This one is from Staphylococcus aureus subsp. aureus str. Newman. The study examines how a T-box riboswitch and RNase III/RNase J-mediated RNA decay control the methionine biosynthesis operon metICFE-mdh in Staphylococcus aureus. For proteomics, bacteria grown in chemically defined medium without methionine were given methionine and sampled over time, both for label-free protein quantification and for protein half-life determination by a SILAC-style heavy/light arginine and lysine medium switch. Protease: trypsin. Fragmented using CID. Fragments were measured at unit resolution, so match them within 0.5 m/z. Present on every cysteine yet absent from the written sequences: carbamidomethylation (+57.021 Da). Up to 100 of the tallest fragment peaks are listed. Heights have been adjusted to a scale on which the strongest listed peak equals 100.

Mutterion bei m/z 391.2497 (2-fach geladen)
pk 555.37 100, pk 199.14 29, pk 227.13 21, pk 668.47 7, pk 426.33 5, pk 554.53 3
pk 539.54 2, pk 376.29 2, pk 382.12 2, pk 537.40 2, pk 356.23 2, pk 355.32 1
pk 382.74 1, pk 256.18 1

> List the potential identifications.
LIEAVTK(+8), probability 99%

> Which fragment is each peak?
199.14 (a2+), 227.13 (b2+), 256.18 (y2+), 355.32 (y3+), 356.23 (b3+), 426.33 (y4+), 537.40 (y5-H2O+), 555.37 (y5+), 668.47 (y6+)

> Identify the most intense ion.
Identity of m/z 555.37: y5+ - the last 5 residues (EAVTK), charge 1+.

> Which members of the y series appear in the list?
y2, y3, y4, y5 and y6.